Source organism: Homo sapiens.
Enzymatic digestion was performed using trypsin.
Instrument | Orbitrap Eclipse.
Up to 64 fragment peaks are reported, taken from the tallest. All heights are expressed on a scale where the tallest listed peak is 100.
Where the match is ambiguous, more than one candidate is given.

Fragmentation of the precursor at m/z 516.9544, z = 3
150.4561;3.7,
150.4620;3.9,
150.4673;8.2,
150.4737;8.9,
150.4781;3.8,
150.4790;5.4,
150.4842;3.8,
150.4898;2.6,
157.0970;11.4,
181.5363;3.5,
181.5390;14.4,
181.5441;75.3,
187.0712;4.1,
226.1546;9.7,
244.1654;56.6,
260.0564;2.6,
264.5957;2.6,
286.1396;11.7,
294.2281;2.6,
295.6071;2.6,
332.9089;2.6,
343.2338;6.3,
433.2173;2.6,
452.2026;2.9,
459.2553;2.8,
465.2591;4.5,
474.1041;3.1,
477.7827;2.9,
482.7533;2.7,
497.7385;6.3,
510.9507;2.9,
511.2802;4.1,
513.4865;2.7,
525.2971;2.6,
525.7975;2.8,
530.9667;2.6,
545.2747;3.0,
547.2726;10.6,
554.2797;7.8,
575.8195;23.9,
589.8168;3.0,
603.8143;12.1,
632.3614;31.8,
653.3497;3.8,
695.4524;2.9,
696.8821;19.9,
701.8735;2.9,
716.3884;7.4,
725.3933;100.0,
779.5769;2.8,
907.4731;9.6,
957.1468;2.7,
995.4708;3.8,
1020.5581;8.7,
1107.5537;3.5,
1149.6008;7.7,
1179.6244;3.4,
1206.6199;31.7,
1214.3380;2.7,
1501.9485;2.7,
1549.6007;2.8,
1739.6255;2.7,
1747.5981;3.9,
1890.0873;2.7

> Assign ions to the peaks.
244.1654 y2 | 343.2338 y3 | 525.2971 y9 2+ | 575.8195 y10 2+ | 632.3614 y11 2+ | 696.8821 y12 2+ | 725.3933 y13 2+ | 157.0970 b2 | 286.1396 b3 | 482.7533 b9 2+ | 547.2726 b10 2+ | 1206.6199 b11 | 603.8143 b11 2+ | 653.3497 b12 2+ | 701.8735 b13 2+ | 226.1546 y2-H2O | 716.3884 y13-H2O 2+ | 510.9507 parent-H2O 3+ | 511.2802 parent-NH3 3+ | 187.0712 GE internal | 525.7975 y9 2+ iso1

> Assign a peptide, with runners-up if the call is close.
VGELTNGRHEIVPK
Posterior probability: 99%
Other possibilities: none close

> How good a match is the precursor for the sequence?
Calc. m/z 516.9546, error -0.4 ppm.

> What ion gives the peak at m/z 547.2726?
The peak at m/z 547.2726 is assigned to b10 2+, which represents the first 10 residues (VGELTNGRHE), charge 2+.

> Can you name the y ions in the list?
y2, y3, y9, y10, y11, y12 and y13.

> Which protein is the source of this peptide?
Proteasome subunit alpha type-3 (PSMA3, P25788), residues 217 to 230.